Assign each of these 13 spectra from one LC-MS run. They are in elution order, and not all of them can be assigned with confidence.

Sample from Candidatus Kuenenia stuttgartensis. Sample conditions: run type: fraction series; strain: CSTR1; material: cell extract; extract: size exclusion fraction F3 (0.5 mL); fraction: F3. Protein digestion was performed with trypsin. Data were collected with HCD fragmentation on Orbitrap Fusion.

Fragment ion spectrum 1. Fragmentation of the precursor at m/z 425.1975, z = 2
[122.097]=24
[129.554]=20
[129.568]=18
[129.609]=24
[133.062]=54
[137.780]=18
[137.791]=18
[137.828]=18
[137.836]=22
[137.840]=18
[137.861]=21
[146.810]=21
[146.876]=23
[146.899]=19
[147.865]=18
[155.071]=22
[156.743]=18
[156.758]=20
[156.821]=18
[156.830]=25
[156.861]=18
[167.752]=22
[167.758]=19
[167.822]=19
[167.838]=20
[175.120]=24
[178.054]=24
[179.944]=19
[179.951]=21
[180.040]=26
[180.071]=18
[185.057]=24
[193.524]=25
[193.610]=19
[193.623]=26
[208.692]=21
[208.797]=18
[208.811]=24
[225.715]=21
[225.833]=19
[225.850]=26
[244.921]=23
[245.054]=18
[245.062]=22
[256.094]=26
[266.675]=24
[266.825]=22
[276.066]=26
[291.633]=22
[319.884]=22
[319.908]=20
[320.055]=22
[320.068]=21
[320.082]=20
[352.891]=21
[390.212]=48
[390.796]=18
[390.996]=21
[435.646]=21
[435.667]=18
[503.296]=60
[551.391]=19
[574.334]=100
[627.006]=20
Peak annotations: y1 175.12; y3 390.21; y4 503.30; y5 574.33; b2 276.07
Likeliest peptide: DC[Carbamidomethyl]AISQR
How sure: 60%

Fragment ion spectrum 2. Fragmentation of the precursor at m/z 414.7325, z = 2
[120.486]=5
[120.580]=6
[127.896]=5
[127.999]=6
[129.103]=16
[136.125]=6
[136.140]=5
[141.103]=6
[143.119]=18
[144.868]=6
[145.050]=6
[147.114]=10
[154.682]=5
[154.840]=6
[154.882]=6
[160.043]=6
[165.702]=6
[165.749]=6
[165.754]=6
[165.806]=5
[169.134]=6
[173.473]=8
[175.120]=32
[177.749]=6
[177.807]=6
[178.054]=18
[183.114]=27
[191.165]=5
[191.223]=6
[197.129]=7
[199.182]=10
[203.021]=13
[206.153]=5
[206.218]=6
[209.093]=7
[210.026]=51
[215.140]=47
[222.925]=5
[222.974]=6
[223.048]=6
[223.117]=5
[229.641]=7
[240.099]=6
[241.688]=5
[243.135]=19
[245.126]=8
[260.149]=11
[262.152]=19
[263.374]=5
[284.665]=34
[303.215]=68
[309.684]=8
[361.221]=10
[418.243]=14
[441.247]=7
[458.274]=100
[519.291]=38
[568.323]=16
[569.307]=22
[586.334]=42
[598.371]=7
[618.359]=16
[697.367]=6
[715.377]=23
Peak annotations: y1 175.12; y2 303.22; y3 418.24; y4 519.29; y4^2 260.15; y5 618.36; y5^2 309.68; a2 183.11
Likeliest peptide: [Gln->pyro-Glu]-QVVTDKR
How sure: 85%
Share of listed intensity explained: 23%; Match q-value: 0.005; Stretches of unproven order: Q1-V2

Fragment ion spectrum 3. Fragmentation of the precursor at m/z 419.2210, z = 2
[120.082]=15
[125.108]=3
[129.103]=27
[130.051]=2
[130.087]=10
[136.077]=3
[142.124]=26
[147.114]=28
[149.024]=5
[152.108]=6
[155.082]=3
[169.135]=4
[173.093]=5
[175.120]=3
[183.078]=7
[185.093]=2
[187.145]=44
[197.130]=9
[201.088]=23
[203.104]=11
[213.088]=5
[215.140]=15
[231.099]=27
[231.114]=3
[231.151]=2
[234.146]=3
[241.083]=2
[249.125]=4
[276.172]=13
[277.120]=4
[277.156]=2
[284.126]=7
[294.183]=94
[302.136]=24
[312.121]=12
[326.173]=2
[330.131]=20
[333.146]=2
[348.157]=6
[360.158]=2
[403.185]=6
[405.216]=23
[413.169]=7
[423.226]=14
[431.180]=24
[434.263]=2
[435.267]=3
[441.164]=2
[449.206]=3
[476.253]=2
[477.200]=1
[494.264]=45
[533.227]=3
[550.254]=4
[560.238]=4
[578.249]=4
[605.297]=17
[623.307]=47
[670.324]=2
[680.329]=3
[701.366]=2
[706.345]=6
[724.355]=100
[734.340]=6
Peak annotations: y1 147.11; y2 294.18; y3 423.23; y4 494.26; y5 623.31; y6 724.36; b2 215.14; y1-18 129.10; y1-17 130.09; y2-18 276.17; y2-17 277.16; y3-18 405.22; y4-18 476.25; y5-18 605.30; y6-18 706.35; b2-18 197.13; b3-18 326.17; a2 187.15; int. EA-28 173.09; int. EA-18 183.08; int. EA 201.09; int. TE-28 203.10; int. TE-18 213.09; int. TE 231.10; int. EF-28 249.13; int. EF 277.12; int. TEA-18 284.13; int. TEA 302.14; int. EAE-18 312.12; int. EAE 330.13; int. AEF 348.16; int. TEAE 431.18; int. EAEF 477.20; imm. F 120.08
Likeliest peptide: ITEAEFK
How sure: 98%
Share of listed intensity explained: 86%; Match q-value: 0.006; Stretches of unproven order: none

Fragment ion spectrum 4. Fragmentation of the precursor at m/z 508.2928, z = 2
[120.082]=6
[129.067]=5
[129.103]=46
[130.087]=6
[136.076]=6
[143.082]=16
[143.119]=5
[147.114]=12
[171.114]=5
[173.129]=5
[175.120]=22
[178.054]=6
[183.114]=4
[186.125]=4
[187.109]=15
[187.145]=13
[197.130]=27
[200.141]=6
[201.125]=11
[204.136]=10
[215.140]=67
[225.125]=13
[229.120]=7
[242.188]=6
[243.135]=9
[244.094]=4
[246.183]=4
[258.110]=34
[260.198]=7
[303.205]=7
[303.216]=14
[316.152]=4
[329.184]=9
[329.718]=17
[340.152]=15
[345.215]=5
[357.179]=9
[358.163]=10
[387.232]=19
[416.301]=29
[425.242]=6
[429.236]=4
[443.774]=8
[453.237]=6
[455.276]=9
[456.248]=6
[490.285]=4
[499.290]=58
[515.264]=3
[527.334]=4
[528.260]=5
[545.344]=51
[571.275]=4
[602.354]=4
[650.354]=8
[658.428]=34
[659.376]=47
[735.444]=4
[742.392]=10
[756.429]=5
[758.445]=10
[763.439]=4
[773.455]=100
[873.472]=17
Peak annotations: y1 175.12; y2 303.22; y3 416.30; y4 545.34; y5 658.43; y5^2 329.72; y6 773.46; y6^2 387.23; y7^2 443.77; b2 243.14; b3 358.16; y4-18 527.33; y6-17 756.43; b2-18 225.13; b3-18 340.15; b4-18 453.24; a2 215.14; precursor-18^2 499.29; int. ID-28 201.13; int. ID 229.12; int. IK 242.19
Likeliest peptide: EIDLEIKR
How sure: 99%
Share of listed intensity explained: 54%; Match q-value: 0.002; Stretches of unproven order: none
Likely co-fragmented peptide: AADVGADLVGK, 2+, precursor 508.28. Ions: b2 143.08; y1 147.11; y2 204.14; b3 258.11; y3 303.21; b4 357.18; y6 602.35; y7 659.38; y8 758.45; y9 873.47

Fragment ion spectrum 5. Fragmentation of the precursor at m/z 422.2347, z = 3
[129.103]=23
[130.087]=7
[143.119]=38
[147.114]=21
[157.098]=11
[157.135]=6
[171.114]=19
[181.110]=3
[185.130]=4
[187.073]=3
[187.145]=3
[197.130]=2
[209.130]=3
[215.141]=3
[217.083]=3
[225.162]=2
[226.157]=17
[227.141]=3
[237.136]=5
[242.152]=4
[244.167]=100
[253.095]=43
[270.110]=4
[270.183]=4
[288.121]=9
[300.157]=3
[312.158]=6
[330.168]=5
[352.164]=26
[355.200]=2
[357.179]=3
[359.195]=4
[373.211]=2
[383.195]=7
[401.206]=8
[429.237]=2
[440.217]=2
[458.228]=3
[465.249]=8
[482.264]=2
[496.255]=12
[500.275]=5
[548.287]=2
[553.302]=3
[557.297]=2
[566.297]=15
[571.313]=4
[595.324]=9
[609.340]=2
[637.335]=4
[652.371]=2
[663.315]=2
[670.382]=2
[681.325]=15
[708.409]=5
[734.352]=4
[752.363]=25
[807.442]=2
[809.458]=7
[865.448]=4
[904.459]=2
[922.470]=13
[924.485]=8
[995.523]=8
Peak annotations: y1 147.11; y2 244.17; y3 359.20; y4 496.26; y5 595.32; y6 708.41; y7 809.46; y8 924.49; y9 995.52; b2 157.10; b3 270.18; b6 557.30; b7 670.38; y1-17 130.09; y2-18 226.16; y2-17 227.14; b7-18 652.37; a2 129.10; int. GLA 242.15; int. ADT-18 270.11; int. ADT 288.12; int. LAD 300.16; int. DTL-18 312.16; int. DTL 330.17; int. VHD 352.16; int. GLAD 357.18; int. LADT 401.21; int. DTLV 429.24; int. LVHD 465.25
Likeliest peptide: VGLADTLVHDPK
How sure: 99%
Share of listed intensity explained: 56%; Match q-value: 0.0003; Stretches of unproven order: V1-G2

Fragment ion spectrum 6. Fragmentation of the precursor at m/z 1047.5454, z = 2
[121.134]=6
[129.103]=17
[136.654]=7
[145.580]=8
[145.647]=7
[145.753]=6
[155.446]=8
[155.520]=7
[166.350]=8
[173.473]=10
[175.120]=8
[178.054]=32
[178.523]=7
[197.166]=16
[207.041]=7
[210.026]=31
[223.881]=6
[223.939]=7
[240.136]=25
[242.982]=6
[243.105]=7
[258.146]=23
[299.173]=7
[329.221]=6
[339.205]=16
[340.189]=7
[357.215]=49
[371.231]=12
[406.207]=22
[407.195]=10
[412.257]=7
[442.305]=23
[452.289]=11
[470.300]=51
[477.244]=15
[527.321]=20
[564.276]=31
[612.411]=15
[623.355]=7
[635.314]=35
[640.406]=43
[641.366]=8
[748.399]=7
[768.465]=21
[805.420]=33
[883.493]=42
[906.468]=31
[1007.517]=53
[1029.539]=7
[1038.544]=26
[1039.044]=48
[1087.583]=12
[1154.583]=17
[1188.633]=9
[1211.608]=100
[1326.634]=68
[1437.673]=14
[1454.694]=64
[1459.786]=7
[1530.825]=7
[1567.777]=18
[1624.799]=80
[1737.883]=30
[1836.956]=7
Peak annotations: -
Likeliest peptide: unassigned

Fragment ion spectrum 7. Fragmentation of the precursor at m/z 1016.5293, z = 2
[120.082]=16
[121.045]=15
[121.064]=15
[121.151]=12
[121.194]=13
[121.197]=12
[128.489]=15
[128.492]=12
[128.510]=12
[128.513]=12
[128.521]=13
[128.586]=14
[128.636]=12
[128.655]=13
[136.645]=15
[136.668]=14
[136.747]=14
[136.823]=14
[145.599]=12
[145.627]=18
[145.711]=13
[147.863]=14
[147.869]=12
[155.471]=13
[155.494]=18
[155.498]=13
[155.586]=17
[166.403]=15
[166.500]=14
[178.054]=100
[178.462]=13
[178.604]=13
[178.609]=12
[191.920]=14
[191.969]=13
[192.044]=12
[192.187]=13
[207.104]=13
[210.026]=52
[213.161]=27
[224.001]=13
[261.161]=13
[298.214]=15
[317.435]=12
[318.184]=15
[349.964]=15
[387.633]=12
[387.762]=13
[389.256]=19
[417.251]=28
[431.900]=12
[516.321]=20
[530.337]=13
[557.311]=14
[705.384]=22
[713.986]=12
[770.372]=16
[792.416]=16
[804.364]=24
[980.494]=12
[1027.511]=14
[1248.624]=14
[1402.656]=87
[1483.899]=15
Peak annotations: -
Likeliest peptide: unknown

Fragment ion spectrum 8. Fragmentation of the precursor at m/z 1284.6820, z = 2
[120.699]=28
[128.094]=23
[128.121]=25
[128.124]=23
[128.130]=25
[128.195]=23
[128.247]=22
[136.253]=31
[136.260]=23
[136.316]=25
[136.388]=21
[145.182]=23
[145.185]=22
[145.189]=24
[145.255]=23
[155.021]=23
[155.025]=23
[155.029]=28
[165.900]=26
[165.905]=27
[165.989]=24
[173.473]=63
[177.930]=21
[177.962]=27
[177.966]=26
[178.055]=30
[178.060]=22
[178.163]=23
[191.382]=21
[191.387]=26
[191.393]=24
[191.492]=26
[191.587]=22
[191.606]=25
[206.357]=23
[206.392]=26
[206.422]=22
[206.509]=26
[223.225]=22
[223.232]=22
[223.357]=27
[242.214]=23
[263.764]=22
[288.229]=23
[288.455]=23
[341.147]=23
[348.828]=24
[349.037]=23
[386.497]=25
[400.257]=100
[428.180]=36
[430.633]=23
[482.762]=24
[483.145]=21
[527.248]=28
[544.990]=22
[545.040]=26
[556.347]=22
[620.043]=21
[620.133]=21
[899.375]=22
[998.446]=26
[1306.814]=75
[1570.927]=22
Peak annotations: y4 400.26; y6 556.35; y13 1306.81; y15 1570.93; b4 428.18; b5 527.25; b8 899.38; b9 998.45
Likeliest peptide: SPQDVEDQVTYPLTVNLLGVPGVK
How sure: 90%
Share of listed intensity explained: 19%; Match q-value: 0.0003; Stretches of unproven order: S1-D4, E6-Q8, T10-Y11, P12-L18, G19-V20, P21-K24

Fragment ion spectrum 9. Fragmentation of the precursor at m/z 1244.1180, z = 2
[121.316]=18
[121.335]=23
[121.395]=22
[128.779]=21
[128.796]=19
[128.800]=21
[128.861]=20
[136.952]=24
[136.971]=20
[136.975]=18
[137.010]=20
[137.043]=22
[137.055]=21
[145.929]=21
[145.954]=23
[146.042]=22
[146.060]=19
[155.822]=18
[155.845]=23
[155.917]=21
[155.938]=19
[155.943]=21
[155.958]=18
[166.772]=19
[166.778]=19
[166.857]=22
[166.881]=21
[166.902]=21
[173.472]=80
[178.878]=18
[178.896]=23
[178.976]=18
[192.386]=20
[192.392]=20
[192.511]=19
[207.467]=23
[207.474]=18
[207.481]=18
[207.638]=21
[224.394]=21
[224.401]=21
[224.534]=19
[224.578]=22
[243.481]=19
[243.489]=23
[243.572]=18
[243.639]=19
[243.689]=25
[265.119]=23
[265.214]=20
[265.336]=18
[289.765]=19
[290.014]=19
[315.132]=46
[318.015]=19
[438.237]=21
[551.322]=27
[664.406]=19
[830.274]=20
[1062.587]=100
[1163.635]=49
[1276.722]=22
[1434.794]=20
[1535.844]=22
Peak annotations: y3 438.24; y4 551.32; y5 664.41; y9 1062.59; y10 1163.64; y11 1276.72; y13 1434.79; y14 1535.84; b3 315.13
Likeliest peptide: ENALFDDFTGTLTPSVDILYQK
How sure: 90%
Share of listed intensity explained: 22%; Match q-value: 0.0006; Stretches of unproven order: E1-A3, L4-F8, G10-T11, P14-D17, Y20-K22

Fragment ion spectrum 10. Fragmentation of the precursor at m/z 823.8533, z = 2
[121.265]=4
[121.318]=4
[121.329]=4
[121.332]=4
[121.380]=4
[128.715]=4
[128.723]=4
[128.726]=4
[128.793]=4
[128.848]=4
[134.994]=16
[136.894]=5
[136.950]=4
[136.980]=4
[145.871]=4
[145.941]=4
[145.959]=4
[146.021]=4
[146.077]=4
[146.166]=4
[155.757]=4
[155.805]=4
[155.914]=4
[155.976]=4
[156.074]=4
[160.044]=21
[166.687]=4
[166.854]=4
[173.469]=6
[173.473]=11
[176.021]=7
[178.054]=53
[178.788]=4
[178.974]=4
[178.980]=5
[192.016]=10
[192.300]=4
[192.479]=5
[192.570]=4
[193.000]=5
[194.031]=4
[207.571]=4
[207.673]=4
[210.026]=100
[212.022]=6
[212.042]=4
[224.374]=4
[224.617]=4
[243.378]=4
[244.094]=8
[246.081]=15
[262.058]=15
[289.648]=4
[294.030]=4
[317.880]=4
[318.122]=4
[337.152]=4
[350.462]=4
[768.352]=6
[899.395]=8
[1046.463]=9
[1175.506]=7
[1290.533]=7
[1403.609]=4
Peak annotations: y5 768.35; y6 899.40; y7 1046.46; y8 1175.51; y9 1290.53; y10 1403.61; b2 244.09
Likeliest peptide: ENLDEFMFEMWR
How sure: 85%
Share of listed intensity explained: 10%; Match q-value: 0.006; Stretches of unproven order: E1-N2, F8-R12

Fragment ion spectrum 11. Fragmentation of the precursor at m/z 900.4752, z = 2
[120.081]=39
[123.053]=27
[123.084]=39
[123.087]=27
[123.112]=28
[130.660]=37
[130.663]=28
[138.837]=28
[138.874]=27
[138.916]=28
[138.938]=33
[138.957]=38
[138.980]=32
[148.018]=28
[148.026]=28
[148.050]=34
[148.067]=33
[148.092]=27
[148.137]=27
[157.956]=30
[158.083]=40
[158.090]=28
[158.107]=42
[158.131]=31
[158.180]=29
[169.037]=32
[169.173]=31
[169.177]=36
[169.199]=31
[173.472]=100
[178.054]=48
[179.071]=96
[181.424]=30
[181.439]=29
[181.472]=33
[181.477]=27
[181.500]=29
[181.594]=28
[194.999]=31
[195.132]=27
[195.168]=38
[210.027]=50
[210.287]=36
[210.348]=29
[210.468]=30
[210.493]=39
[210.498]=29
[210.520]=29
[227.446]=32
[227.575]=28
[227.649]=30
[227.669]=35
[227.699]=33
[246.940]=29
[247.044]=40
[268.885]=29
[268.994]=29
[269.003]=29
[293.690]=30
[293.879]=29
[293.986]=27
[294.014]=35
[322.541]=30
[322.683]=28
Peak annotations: -
Likeliest peptide: no peptide assigned

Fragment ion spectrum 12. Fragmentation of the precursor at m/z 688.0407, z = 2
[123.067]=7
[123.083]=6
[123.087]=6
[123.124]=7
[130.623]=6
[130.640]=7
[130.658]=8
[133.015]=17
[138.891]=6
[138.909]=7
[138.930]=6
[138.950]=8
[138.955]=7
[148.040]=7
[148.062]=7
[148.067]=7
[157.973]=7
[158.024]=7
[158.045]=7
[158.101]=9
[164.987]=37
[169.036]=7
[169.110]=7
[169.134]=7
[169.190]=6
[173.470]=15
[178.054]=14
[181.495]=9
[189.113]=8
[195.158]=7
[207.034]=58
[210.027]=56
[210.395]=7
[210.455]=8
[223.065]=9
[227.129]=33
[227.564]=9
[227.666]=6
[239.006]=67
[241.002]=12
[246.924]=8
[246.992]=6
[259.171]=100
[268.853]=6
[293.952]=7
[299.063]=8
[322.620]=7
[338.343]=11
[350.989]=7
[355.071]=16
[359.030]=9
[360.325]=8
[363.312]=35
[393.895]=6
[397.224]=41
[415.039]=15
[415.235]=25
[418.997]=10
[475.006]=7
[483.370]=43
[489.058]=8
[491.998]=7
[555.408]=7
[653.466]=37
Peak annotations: -
Likeliest peptide: unidentified

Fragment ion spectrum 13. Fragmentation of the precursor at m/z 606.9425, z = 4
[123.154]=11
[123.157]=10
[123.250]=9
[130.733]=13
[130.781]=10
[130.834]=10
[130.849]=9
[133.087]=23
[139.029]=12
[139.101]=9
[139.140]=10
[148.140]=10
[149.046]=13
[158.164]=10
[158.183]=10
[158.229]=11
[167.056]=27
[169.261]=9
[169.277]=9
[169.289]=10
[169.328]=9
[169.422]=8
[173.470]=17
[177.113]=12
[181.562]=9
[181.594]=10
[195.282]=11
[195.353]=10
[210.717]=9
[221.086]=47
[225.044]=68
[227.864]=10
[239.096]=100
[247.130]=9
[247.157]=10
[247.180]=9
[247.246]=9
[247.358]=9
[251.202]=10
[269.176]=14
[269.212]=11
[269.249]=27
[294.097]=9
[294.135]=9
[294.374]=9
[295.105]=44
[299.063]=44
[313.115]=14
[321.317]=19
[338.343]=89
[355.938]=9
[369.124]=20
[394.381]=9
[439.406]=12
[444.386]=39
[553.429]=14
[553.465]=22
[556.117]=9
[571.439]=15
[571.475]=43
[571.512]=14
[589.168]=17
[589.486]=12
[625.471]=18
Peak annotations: -
Likeliest peptide: none found